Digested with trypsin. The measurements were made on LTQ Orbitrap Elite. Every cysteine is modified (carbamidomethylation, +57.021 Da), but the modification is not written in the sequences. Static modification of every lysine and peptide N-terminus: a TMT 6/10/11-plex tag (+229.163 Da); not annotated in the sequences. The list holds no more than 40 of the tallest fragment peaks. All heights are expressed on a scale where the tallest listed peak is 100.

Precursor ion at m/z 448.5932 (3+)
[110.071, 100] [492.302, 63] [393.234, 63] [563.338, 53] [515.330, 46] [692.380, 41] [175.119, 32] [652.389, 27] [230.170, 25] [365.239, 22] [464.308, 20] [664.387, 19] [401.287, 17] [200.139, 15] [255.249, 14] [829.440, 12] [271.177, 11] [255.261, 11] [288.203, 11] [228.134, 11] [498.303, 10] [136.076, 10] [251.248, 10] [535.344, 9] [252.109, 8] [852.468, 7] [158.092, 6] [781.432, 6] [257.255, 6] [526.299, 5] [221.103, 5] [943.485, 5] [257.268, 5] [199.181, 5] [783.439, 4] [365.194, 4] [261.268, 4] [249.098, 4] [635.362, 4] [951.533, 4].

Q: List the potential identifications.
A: YVAEHNLIR
How sure: firm

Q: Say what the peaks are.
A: 175.119 = y1, 288.203 = y2, 401.287 = y3, 515.330 = y4, 652.389 = y5, 781.432 = y6, 852.468 = y7, 951.533 = y8, 393.234 = b1, 492.302 = b2, 563.338 = b3, 692.380 = b4, 829.440 = b5, 943.485 = b6, 158.092 = y1-NH3, 271.177 = y2-NH3, 498.303 = y4-NH3, 635.362 = y5-NH3, 365.239 = a1, 464.308 = a2, 535.344 = a3, 664.387 = a4, 200.139 = int NL-CO, 228.134 = int NL, 252.109 = int HN, 365.194 = int HNL, 110.071 = H immonium, 136.076 = Y immonium, 230.170 = intact tag

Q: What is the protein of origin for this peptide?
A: protein-glutamine gamma-glutamyltransferase (A0A3Q2CZ39), residues 548 to 556.

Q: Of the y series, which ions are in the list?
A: y1, y2, y3, y4, y5, y6, y7 and y8.

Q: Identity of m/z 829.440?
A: m/z 829.440 is labelled b5, which refers to the first 5 residues (YVAEH), charge 1+.